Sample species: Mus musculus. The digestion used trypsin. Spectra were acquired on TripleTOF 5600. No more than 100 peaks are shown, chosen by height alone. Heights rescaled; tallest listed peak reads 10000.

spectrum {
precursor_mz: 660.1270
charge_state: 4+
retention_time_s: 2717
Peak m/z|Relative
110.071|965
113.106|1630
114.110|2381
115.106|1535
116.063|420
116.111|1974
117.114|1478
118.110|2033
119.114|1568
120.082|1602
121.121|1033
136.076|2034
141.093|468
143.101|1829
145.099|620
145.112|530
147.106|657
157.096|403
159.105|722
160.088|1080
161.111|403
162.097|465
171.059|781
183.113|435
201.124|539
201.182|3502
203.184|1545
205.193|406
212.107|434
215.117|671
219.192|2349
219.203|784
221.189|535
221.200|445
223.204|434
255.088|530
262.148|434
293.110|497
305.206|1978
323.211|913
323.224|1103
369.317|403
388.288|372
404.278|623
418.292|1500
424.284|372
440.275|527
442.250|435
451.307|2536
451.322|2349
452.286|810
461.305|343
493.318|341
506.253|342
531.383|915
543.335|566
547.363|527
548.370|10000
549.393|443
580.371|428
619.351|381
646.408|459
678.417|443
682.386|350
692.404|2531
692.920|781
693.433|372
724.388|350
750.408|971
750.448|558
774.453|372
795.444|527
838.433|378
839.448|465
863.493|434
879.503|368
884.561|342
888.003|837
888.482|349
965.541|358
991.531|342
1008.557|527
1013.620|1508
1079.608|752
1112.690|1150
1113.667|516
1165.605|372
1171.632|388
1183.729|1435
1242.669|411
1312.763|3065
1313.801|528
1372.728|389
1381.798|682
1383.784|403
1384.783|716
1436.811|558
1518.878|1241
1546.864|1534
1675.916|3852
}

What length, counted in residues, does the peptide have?
15 amino acid residues.

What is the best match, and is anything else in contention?
- [iTRAQ8plex]-FK[iTRAQ8plex]EVAEAYEVLSDPK[iTRAQ8plex] 0.99

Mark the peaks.
548.370 [y_2], 1675.916 [b_9], 1312.763 [b_6], 692.404 [b_7²⁺], 114.110 [reporter], 451.322 [y_1], 136.076 [imm. Y], 118.110 [reporter], 116.111 [reporter], 113.106 [reporter], 119.114 [reporter], 115.106 [reporter], 1546.864 [b_8], 1013.620 [b_3], 117.114 [reporter], 1183.729 [b_5], 1518.878 [a_8], 1112.690 [b_4], 121.121 [reporter], 888.003 [b_10²⁺], 452.286 [b_1], 1383.784 [b_7], 424.284 [a_1]